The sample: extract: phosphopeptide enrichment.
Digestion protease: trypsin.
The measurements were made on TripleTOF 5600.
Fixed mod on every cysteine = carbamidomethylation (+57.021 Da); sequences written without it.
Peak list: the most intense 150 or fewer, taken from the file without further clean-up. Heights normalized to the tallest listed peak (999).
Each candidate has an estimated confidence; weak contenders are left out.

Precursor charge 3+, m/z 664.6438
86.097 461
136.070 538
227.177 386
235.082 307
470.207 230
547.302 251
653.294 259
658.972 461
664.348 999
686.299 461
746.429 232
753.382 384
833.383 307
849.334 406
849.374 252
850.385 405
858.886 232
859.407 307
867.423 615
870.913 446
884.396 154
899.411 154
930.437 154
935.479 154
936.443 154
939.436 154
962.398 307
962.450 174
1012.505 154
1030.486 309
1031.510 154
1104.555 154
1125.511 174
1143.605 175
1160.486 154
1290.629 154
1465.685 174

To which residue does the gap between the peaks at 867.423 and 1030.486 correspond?
The gap is 163.063, which matches tyrosine (Y), residue mass 163.063.

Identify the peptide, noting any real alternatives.
NHFASEYIYNAYKDEK
ID confidence: 0.99

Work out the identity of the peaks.
86.097 imm L/I
235.082 b2-NH3
470.207 b4
658.972 precursor-NH3^3+
686.299 b6
753.382 y6
850.385 y7-NH3
858.886 b14^2+
867.423 y7
870.913 y14^2+
930.437 y15-H2O^2+
939.436 y15^2+
962.450 b8
1030.486 y8
1125.511 b9

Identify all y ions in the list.
y6, y7, y8, y14 and y15.